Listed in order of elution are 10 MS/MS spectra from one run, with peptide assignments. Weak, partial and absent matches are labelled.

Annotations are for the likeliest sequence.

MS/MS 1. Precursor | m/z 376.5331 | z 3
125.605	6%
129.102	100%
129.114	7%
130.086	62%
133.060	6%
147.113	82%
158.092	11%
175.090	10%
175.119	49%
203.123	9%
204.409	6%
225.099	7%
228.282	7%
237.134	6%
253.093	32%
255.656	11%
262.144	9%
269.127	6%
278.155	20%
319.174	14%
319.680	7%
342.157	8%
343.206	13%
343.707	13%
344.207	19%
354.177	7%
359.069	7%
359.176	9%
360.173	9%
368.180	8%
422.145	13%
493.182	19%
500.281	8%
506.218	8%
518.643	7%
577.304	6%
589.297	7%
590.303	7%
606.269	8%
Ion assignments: -
Suggested sequence: unassigned

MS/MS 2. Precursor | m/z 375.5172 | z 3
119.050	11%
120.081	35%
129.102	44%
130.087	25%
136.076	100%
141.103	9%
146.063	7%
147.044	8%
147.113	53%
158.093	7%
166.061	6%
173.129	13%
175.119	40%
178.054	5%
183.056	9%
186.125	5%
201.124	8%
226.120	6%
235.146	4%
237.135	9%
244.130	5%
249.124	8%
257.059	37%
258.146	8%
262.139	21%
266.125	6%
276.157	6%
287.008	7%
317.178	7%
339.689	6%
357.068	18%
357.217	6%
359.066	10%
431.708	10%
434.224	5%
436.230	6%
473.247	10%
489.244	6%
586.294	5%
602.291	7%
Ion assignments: 147.113 = y1 | 276.157 = y2 | 434.224 = y4 | 431.708 = y7++ | 129.102 = y1-H2O | 130.087 = y1-NH3 | 258.146 = y2-H2O | 235.146 = a2 | 136.076 = immonium Y
Suggested sequence: YVHQYSAEK
P(correct): 80%

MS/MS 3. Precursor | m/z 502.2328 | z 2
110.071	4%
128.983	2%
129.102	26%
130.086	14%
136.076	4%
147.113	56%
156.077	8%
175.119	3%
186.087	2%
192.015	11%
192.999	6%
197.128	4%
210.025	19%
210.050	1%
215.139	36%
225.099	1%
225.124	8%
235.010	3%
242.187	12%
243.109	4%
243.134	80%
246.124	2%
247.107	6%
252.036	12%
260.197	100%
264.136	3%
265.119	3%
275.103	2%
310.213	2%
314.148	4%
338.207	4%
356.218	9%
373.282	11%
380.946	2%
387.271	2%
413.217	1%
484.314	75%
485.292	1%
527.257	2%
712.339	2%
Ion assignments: -
Suggested sequence: none found

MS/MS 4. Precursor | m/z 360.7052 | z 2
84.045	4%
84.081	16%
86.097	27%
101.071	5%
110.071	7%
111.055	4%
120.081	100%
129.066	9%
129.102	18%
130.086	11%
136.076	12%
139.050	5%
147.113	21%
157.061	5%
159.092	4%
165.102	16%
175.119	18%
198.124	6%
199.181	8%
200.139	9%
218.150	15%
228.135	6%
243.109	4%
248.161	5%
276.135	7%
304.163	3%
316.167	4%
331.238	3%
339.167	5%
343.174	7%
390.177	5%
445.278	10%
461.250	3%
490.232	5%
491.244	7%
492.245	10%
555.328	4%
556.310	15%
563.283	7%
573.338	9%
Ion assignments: 147.113 = y1 | 331.238 = y3 | 445.278 = y4 | 573.338 = y6 | 276.135 = b3 | 390.177 = b4 | 129.102 = y1-H2O | 130.086 = y1-NH3 | 556.310 = y6-NH3 | 101.071 = int(AG-CO) | 129.066 = int(AG) | 243.109 = int(AGN) | 84.081 = immonium K-NH3 | 86.097 = immonium L/I | 120.081 = immonium F
Suggested sequence: FAGNAIK
P(correct): 55%

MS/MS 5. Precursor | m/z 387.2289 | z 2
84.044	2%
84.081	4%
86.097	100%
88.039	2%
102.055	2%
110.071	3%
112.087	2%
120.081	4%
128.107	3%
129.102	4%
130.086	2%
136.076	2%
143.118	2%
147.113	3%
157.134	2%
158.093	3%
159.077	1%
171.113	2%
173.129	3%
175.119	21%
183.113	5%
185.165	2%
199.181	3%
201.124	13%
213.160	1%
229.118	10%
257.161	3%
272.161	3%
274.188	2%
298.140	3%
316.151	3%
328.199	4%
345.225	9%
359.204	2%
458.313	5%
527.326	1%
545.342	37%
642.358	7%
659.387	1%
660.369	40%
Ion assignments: 175.119 = y1 | 274.188 = y2 | 345.225 = y3 | 458.313 = y4 | 545.342 = y5 | 660.369 = y6 | 229.118 = b2 | 316.151 = b3 | 158.093 = y1-NH3 | 257.161 = y2-NH3 | 328.199 = y3-NH3 | 527.326 = y5-H2O | 642.358 = y6-H2O | 298.140 = b3-H2O | 201.124 = a2 | 143.118 = int(AV-CO) | 171.113 = int(AV) | 272.161 = int(SLA) | 86.097 = immonium L/I | 88.039 = immonium D | 112.087 = immonium R-NH3
Suggested sequence: IDSLAVR
P(correct): 95%

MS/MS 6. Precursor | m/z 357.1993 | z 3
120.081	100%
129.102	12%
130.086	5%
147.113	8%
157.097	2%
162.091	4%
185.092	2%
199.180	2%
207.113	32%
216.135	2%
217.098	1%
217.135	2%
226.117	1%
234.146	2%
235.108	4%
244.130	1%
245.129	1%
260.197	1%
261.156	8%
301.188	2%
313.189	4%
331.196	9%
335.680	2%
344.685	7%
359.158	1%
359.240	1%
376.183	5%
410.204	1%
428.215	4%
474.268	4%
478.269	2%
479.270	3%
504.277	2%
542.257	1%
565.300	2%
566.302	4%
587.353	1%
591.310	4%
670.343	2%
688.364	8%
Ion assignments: -
Suggested sequence: not identified

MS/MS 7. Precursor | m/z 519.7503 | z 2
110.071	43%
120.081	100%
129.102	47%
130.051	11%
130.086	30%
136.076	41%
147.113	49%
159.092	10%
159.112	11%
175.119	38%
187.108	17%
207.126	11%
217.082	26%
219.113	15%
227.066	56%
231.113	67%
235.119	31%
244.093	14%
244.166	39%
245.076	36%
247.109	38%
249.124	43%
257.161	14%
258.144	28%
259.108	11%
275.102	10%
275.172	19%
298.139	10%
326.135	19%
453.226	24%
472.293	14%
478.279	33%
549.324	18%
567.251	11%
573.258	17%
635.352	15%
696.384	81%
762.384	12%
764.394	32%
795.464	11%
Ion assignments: 147.113 = y1 | 275.172 = y2 | 762.384 = y6 | 129.102 = y1-H2O | 130.086 = y1-NH3 | 257.161 = y2-H2O | 258.144 = y2-NH3 | 259.108 = b2-H2O | 249.124 = a2 | 120.081 = immonium F
Suggested sequence: EFENMIQK
P(correct): 75%

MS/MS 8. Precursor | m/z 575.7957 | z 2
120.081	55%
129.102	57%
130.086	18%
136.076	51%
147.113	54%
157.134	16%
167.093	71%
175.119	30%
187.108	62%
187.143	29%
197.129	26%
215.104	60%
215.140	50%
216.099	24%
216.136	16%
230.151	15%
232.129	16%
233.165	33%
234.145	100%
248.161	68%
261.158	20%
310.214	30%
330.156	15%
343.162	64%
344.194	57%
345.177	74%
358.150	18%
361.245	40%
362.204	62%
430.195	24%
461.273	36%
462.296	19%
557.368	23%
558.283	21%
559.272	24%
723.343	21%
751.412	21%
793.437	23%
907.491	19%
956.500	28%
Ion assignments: -
Suggested sequence: unassigned

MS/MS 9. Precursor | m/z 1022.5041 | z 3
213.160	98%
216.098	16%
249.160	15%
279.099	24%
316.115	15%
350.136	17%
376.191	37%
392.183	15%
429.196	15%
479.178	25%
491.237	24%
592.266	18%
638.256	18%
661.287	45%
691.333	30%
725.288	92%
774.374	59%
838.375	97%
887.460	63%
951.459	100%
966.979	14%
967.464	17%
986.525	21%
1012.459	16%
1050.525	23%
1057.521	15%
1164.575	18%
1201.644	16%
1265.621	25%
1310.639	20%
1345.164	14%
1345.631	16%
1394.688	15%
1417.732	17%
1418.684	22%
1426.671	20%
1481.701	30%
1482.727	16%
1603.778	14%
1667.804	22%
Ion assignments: -
Suggested sequence: none found

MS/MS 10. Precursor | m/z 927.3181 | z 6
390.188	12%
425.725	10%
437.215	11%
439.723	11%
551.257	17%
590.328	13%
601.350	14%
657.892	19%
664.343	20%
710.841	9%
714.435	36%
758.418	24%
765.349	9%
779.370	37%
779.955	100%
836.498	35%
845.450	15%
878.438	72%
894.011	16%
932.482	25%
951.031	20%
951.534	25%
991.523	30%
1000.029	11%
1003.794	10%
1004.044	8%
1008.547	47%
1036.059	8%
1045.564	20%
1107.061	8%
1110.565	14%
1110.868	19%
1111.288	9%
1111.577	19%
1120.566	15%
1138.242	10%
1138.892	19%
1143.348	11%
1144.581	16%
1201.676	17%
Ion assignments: -
Suggested sequence: not identified

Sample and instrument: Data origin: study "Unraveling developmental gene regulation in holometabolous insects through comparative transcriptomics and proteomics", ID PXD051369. The sample material stems from Bombyx mori. Developmental time course of the silkworm Bombyx mori covering egg, larval, pupal and adult stages, profiled by paired proteomics and 3' RNA-seq from the same whole-animal samples. Five pooled replicates per timepoint were measured by label-free single-shot proteomics to characterise stage-specific protein dynamics and compare them with transcripts and with Drosophila melanogaster. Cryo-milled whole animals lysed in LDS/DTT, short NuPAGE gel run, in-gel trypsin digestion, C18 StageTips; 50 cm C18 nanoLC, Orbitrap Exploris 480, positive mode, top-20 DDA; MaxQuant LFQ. Sample details: material: whole animal; time: egg, freshly laid (white); stage: egg. Proteins were cut into peptides with trypsin. These are HCD spectra acquired on Orbitrap Exploris 480.